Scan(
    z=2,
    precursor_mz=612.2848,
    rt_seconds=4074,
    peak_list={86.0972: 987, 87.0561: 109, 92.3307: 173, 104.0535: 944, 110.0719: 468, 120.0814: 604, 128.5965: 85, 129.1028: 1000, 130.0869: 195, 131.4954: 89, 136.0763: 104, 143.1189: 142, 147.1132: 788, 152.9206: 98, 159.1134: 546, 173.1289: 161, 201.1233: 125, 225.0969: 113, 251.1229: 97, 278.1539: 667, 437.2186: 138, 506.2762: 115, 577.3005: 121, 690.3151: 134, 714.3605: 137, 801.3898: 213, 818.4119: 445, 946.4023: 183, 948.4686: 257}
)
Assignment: SGMFSHALDMK
P(correct): 99%
Theoretical neutral mass: 1222.5475 Da | Share of listed intensity explained: 72% | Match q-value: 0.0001 | Source protein: Acetyl-coenzyme A transporter 1 (Slc33a1, Q99J27) | Species: Mus musculus | Stretches of unproven order: S1-M3, A7-D9
Explained peaks: 86.0972: L/I immonium | 104.0535: M immonium | 110.0719: H immonium | 120.0814: F immonium | 129.1028: y1-H2O | 130.0869: y1-NH3 | 147.1132: y1 | 225.0969: SH internal | 278.1539: y2 | 577.3005: y5 | 714.3605: y6 | 801.3898: y7 | 946.4023: b9 | 948.4686: y8

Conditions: The biological source of the sample is Mus musculus. Recorded for this sample: strain: EL4; tumor type: T cell lymphoma; extract: membrane-enriched fraction. Proteolytic enzyme: trypsin. Spectra from Q Exactive, fragmentation method HCD.